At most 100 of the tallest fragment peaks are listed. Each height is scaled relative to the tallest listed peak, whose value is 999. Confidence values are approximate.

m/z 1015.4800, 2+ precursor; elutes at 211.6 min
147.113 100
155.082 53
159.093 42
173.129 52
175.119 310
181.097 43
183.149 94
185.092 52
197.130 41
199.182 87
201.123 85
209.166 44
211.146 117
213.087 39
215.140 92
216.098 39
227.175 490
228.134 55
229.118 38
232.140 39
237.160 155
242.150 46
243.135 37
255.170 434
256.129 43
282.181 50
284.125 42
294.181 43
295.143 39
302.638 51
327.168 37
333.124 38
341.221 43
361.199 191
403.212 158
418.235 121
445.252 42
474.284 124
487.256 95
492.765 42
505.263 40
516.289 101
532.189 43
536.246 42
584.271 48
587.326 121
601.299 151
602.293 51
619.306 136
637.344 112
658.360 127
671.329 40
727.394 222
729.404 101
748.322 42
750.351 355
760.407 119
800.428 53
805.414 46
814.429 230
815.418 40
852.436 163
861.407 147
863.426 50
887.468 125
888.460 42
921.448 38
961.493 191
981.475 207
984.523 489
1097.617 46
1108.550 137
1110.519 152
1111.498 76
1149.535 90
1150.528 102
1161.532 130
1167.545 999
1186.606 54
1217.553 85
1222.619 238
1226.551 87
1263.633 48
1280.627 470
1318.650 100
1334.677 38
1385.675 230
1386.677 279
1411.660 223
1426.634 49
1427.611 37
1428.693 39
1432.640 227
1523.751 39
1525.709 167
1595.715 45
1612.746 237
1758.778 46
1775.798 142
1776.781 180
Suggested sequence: [+42.0106]-VLYSNMLGEENTYLWR
Confidence: 0.99
Lower-ranked matches: nothing close
Modifications: acetylation on the N-terminus
Molecular formula: C92H136N22O28S
Theoretical neutral mass: 2028.9615 Da
Error: -7.9 ppm
Bonds covered: 13 of 15
Measured neutral mass: 2028.945 Da
Fragment matches:
Imm-W: 159.093
y1+: 175.119
internal NT: 216.098
a2+: 227.175
b2-H2O+: 237.160
b2+: 255.170
internal SNM: 333.124
y2+: 361.199
b3+: 418.235
y3+: 474.284
b4-H2O+: 487.256
b4+: 505.263
y9++: 584.271
b5-H2O+: 601.299
b5-NH3+: 602.293
b5+: 619.306
y4+: 637.344
b6+: 750.351
y6+: 852.436
b7+: 863.426
y7+: 981.475
y8+: 1110.519
y9-H2O+: 1149.535
y9-NH3+: 1150.528
b10-NH3+: 1161.532
y9+: 1167.545
y10+: 1280.627
y11+: 1411.660
y12+: 1525.709
y13-NH3+: 1595.715
y13+: 1612.746
y14-NH3+: 1758.778
y14+: 1775.798

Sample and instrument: Organism: Homo sapiens. Recorded for this sample: strain: OVISE; material: cultured cells; genotype: ARID1A mutant with tet-inducible wild-type ARID1A; treatment: doxycycline (ARID1A induction); dose: 1 µg/ml; time: 96 h; medium: RPMI 1640 with 10% fetal calf serum. Protein cleavage by trypsin. Fragmentation = HCD.